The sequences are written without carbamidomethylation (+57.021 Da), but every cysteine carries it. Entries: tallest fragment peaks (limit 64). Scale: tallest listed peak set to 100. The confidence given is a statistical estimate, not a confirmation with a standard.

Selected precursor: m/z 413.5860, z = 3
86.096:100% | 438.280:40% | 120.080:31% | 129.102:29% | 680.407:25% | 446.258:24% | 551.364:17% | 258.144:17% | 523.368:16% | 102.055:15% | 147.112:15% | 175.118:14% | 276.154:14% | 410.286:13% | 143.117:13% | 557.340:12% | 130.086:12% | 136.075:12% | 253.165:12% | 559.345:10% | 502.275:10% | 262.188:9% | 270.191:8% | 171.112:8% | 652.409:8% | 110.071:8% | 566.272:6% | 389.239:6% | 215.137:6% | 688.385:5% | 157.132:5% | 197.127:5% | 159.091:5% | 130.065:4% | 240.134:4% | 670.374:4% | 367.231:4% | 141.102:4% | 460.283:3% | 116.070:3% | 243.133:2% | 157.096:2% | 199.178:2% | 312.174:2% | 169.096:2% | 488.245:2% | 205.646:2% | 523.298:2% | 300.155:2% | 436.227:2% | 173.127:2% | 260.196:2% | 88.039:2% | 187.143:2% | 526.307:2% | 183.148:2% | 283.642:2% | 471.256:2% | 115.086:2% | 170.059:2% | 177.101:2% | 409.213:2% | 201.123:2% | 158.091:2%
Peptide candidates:
1. IRPAIEIGIEK, confident
Chemical formula: C56H99N15O16
Precursor mass error: -2.6 ppm
Source protein: Receptor ligand binding region domain-containing protein (MEDL_33540, A0A8S3SN18)
Position in protein: 16-26
Stretches of unproven order: I1-R2, P3-A4
Annotation: 147.11 = y1 | 276.15 = y2 | 389.24 = y3 | 446.26 = y4 | 559.35 = y5 | 688.39 = y6 | 270.19 = b2 | 438.28 = b4 | 551.36 = b5 | 680.41 = b6 | 129.10 = y1-H2O | 130.09 = y1-NH3 | 258.14 = y2-H2O | 670.37 = y6-H2O | 253.17 = b2-NH3 | 175.12 = b3-H2O++ | 410.29 = a4 | 523.37 = a5 | 652.41 = a6 | 141.10 = internal PA-CO | 143.12 = internal IG-CO | 169.10 = internal PA | 171.11 = internal IG | 215.14 = internal IE-CO | 243.13 = internal IE | 300.16 = internal EIG | 86.10 = imm. L/I | 102.06 = imm. E

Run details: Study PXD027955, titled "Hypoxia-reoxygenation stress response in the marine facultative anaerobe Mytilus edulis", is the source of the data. The sample was prepared from Mytilus edulis. Cleaved with trypsin. Mass spectrometer: Q Exactive.